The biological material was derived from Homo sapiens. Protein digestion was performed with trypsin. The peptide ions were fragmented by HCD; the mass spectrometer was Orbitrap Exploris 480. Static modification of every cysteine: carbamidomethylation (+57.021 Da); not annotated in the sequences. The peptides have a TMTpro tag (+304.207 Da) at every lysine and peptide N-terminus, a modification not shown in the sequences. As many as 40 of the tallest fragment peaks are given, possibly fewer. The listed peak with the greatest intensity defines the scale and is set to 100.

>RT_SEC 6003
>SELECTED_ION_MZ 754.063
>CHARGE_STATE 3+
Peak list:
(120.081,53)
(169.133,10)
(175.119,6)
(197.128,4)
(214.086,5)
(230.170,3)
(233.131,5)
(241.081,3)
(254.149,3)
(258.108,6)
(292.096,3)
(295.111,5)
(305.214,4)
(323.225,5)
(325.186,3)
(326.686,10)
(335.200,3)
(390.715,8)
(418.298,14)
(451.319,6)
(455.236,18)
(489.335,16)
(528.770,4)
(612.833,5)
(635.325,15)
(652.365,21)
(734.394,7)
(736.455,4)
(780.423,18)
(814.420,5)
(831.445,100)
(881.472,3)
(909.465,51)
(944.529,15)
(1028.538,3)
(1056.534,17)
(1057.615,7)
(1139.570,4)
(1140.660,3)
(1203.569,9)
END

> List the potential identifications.
LAM(+31.99)QEFM(+15.99)ILPVGAANFR [probable, 90%]

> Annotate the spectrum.
120.081 → imm F
169.133 → int PV-CO
175.119 → y1+
197.128 → int PV
254.149 → int PVG
258.108 → int QE
292.096 → int M(+31.99)Q
295.111 → int FM(+15.99)
305.214 → cleaved tag
325.186 → int PVGA
418.298 → b1+
489.335 → b2+
635.325 → y6+
652.365 → b3+
734.394 → y7+
780.423 → b4+
814.420 → y8-NH3+
831.445 → y8+
881.472 → a5+
909.465 → b5+
944.529 → y9+
1028.538 → a6+
1056.534 → b6+
1057.615 → y10+
1139.570 → b7-CH4SO+
1203.569 → b7+

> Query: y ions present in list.
y1, y6, y7, y8, y9 and y10.

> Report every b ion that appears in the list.
b1, b2, b3, b4, b5, b6 and b7.

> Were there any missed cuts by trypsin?
No.